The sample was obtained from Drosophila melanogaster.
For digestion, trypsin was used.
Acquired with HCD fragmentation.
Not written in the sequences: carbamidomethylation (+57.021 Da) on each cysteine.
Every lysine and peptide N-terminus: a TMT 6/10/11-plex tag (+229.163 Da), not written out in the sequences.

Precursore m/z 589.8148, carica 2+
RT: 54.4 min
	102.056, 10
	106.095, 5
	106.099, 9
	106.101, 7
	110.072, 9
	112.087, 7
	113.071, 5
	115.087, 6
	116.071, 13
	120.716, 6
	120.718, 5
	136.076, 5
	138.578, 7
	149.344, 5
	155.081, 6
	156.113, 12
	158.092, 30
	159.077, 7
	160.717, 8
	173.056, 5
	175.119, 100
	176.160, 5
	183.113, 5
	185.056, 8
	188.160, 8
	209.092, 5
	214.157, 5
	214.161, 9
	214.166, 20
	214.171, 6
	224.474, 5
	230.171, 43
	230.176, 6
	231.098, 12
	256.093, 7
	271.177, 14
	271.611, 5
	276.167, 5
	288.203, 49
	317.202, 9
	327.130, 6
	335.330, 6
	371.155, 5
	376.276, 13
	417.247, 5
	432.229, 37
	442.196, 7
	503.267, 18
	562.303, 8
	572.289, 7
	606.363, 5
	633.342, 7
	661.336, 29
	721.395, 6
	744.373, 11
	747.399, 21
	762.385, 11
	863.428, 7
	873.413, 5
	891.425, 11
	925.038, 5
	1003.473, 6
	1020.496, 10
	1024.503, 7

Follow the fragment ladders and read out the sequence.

The precursor ion at m/z 589.8148 carries charge 2+, so its neutral mass is 1177.615 Da.

y ions: C-terminus first, starting mass water plus a proton (19.018):
y1 175.119: +156.101 = R
y2 288.203: +113.084 = L/I
y3 417.247: +129.044 = E
y 747.399: +330.152 = a stretch that the mass alone does not identify
From the last y ion to the intact peptide (MH+): 431.22 = a mass that would fit A + M, or D + S, after taking off the terminal +229.16

b fragments, read from the N-terminus, starting with one proton (1.007):
b1 317.202: +316.195 = S with the terminal +229.16
b2 432.229: +115.027 = D
b3 503.267: +71.038 = A
b5 661.336: +158.069 = a mass that would fit A + S, or G + T
b6 762.385: +101.049 = T
b7 891.425: +129.040 = E
MH+ less water exceeds the last b ion by 269.19, corresponding to a mass that would fit L/I + R

Sequence with mass gaps: SDA<158.069>TELR. L = Leu or Ile.

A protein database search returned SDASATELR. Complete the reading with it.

Gap 158.069 -> SA (158.069)
The whole peptide comes to 1177.614 Da, against 1177.615 measured.

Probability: 0.99
Fragment matches:
| m/z | ion |
|---|---|
| 175.119 | y1 |
| 288.203 | y2 |
| 417.247 | y3 |
| 747.399 | y7 |
| 317.202 | b1 |
| 432.229 | b2 |
| 503.267 | b3 |
| 661.336 | b5 |
| 762.385 | b6 |
| 891.425 | b7 |
| 158.092 | y1-NH3 |
| 271.177 | y2-NH3 |
| 572.289 | b4-H2O |
| 744.373 | b6-H2O |
| 873.413 | b7-H2O |
| 633.342 | a5 |
| 863.428 | a7 |
| 159.077 | int AS |
| 231.098 | int TE |
| 102.056 | imm(E) |
| 112.087 | imm(R-NH3) |
| 230.171 | whole tag |